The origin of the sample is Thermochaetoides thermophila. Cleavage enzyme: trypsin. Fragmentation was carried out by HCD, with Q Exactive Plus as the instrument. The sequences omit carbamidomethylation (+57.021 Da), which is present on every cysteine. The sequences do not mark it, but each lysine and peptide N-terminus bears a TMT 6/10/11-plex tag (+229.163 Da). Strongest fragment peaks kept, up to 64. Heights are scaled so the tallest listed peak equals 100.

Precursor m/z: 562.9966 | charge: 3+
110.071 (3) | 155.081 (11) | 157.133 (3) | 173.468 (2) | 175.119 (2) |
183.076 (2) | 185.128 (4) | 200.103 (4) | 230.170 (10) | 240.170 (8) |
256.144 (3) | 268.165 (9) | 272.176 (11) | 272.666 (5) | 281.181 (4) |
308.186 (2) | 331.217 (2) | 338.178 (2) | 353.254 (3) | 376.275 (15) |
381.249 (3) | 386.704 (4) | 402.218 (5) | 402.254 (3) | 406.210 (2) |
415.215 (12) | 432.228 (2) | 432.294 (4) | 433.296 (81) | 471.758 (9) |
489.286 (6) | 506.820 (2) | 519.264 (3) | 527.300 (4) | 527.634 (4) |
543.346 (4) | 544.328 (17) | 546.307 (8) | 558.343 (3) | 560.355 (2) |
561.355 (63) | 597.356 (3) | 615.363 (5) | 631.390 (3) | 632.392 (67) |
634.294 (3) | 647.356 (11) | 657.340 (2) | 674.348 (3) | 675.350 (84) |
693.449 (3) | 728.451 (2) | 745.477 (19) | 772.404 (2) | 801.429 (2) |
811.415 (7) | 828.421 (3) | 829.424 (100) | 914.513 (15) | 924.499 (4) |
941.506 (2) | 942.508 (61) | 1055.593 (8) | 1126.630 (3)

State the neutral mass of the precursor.
Mass (neutral) 1685.968 Da, computed as (m/z − 1.00728) × 3.

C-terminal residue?
Lysine (K)

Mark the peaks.
* 155.081 = int PG
* 157.133 = int LA-CO
* 185.128 = int LA
* 200.103 = int AQ
* 230.170 = tag ion
* 268.165 = int PGL
* 272.666 = y3-NH3^2
* 281.181 = y3^2
* 308.186 = y4-NH3^2
* 331.217 = b1
* 376.275 = y1
* 381.249 = int PGLL
* 402.254 = b2
* 433.296 = y2
* 489.286 = b3
* 506.820 = y8^2
* 543.346 = y3-H2O
* 544.328 = y3-NH3
* 546.307 = b4
* 561.355 = y3
* 615.363 = y4-NH3
* 632.392 = y4
* 647.356 = a5
* 657.340 = b5-H2O
* 675.350 = b5
* 728.451 = y5-NH3
* 745.477 = y5
* 772.404 = b6
* 801.429 = a7
* 811.415 = b7-H2O
* 829.424 = b7
* 914.513 = a8
* 924.499 = b8-H2O
* 942.508 = b8
* 1055.593 = b9
* 1126.630 = b10

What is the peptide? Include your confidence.
TASGEPGLLAQGK (prob. 99%)

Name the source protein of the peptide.
Indoleamine 2,3-dioxygenase-like protein (CTHT_0051700, G0SDG5, Chaetomium thermophilum), residues 60 to 72.

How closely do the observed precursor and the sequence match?
Error in ppm: -2.3 (calculated m/z 562.9979).

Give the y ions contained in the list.
y1, y2, y3, y4, y5 and y8.